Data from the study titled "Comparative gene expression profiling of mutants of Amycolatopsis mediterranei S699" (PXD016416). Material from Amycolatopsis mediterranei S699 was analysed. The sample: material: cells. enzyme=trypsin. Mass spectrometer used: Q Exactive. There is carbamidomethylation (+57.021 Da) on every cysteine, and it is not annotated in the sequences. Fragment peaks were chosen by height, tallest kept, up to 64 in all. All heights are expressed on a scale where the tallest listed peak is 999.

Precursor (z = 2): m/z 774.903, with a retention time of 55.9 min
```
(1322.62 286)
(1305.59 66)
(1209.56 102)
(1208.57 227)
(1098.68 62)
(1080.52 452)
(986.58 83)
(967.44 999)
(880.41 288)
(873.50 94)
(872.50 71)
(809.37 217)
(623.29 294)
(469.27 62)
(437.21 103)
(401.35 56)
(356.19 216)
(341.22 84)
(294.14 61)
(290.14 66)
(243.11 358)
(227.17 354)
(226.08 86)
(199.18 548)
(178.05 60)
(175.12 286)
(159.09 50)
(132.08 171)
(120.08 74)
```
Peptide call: LLNQLSAWWFDR, probability 99%
Modified residues: none | Chemical formula: C74H105N19O18 | Calculated mass: 1547.7885 Da | Explained intensity: 86% | Bonds covered: 10 of 11 | Measured neutral mass: 1547.791 Da
What each peak is: Imm-F at 120.08 | Imm-W at 159.09 | y(1) at 175.12 | a(2) at 199.18 | b(2) at 227.17 | int(NQ) at 243.11 | y(2) at 290.14 | b(3) at 341.22 | int(LNQ) at 356.19 | y(3) at 437.21 | b(4) at 469.27 | y(4) at 623.29 | y(5) at 809.37 | y(6) at 880.41 | y(7) at 967.44 | y(8) at 1080.52 | y(9) at 1208.57 | y(10)-NH3 at 1305.59 | y(10) at 1322.62